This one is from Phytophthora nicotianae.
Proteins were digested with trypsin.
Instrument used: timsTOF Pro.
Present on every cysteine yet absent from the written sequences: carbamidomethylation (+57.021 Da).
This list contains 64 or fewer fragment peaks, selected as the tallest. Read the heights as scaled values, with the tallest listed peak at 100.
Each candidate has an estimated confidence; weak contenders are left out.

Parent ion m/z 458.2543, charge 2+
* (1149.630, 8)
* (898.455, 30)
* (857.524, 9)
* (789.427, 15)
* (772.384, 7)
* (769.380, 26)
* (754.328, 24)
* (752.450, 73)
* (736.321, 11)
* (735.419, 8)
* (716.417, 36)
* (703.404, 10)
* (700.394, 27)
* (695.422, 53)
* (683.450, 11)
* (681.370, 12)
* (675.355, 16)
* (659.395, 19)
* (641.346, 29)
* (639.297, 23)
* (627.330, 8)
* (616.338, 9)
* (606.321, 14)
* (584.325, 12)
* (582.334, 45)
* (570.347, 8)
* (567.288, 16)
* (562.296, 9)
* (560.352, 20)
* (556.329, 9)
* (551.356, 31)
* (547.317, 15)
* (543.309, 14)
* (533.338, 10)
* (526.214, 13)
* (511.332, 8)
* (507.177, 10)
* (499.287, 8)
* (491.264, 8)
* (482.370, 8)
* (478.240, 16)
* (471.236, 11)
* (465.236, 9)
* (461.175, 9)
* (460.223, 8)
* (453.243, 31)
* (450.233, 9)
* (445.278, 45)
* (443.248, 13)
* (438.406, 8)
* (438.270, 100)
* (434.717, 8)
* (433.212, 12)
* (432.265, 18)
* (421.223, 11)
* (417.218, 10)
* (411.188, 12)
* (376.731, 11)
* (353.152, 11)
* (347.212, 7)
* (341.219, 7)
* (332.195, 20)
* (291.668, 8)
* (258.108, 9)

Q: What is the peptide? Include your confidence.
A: YGLHIGQK [confident]

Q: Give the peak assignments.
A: {"291.668": "y5²⁺", "332.195": "y3", "376.731": "y7²⁺", "445.278": "y4", "471.236": "b4", "556.329": "a5", "582.334": "y5", "584.325": "b5", "641.346": "b6", "695.422": "y6", "735.419": "y7-NH3", "752.450": "y7"}

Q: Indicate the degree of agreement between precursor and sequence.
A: The calculated m/z comes out at 458.2560, for an error of -3.7 ppm.

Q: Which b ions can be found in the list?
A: b4, b5 and b6.

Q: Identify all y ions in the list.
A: y3, y4, y5, y6 and y7.

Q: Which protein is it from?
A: C2 domain-containing protein (L917_01601, W2LYU8), residues 1271 to 1278; it is shared, with other genes numbering 2.